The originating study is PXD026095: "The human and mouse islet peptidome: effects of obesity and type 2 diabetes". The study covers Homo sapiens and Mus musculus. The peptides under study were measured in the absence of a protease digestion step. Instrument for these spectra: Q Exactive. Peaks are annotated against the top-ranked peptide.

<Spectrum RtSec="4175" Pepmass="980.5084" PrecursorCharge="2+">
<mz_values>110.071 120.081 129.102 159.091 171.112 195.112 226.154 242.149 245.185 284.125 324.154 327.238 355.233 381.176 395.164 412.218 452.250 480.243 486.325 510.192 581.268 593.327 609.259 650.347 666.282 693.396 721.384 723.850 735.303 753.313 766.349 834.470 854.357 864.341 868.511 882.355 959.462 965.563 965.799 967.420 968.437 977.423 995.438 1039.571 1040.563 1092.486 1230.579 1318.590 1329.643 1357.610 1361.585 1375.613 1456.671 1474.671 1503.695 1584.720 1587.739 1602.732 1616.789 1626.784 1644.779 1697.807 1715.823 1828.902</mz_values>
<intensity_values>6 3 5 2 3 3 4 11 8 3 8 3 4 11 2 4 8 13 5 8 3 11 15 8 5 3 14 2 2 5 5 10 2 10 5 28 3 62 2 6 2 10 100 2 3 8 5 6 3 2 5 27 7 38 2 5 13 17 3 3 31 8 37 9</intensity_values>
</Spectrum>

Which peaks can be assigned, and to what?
{"245.185": "y2", "486.325": "y5", "868.511": "y9", "965.563": "y10", "395.164": "b4", "510.192": "b5", "609.259": "b6", "666.282": "b7", "753.313": "b8", "882.355": "b9", "995.438": "b10", "1092.486": "b11", "1318.590": "b13", "1375.613": "b14", "1474.671": "b15", "1644.779": "b17", "1715.823": "b18", "1828.902": "b19", "355.233": "y4-H2O", "735.303": "b8-H2O", "864.341": "b9-H2O", "977.423": "b10-H2O", "1357.610": "b14-H2O", "1456.671": "b15-H2O", "1626.784": "b17-H2O", "1697.807": "b18-H2O", "581.268": "a6", "854.357": "a9", "1616.789": "a17", "171.112": "int. LG", "195.112": "int. PP", "242.149": "int. LGA", "284.125": "int. PEG", "324.154": "int. PPE", "381.176": "int. PPEG", "480.243": "int. PPEGV", "593.327": "int. PPEGVL", "110.071": "immonium H"}

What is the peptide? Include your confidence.
AADHDVGSELPPEGVLGALL 0.99